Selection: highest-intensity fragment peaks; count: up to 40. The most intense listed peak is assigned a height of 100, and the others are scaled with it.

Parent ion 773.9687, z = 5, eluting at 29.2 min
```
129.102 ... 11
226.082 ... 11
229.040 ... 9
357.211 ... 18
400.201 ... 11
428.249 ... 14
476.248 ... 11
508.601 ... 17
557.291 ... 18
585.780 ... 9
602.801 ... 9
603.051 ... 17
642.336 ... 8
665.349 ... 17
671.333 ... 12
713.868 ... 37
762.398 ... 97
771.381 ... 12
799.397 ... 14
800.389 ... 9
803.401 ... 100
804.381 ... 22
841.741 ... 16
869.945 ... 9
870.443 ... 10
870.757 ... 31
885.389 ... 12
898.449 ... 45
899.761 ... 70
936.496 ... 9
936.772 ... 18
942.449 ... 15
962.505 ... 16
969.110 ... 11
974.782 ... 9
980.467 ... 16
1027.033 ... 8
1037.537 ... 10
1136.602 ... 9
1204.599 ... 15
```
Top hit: KEVAENQQNQSSDPEEEKGSQPPPAAESQSSLRRQ, probability 0.99
PTMs: none
Monoisotopic mass: 3864.8110 Da
Precursor error: -1.0 ppm
Intensity explained: 77%
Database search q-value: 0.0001
From protein: Band 4.1-like protein 2 (EPB41L2, O43491)
Residues: 28-62
Observed mass: 3864.807 Da
Fragment annotation: 357.211 [b3] | 400.201 [b7²⁺] | 428.249 [b4] | 476.248 [y13³⁺] | 508.601 [y14³⁺] | 557.291 [b5] | 665.349 [y12²⁺] | 671.333 [b6] | 713.868 [y13²⁺] | 762.398 [y14²⁺] | 799.397 [b7] | 803.401 [y22³⁺] | 841.741 [y23³⁺] | 869.945 [y16²⁺] | 870.443 [y16²⁺ 13C] | 870.757 [y24³⁺] | 898.449 [y17²⁺] | 899.761 [y25³⁺] | 942.449 [y26³⁺] | 962.505 [y18²⁺] | 969.110 [b27³⁺] | 980.467 [y27³⁺] | 1027.033 [y19²⁺] | 1204.599 [y22²⁺]

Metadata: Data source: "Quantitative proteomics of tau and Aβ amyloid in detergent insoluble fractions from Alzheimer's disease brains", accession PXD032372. The sample derives from Homo sapiens. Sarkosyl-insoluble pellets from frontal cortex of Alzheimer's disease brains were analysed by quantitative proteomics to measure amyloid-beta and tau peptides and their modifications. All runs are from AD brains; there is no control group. Conditions of this sample: material: frontal cortex; clinical group: Alzheimer's disease. Proteins were cut into peptides with Lys-N. Mass spectrometer Orbitrap Eclipse, fragmentation HCD.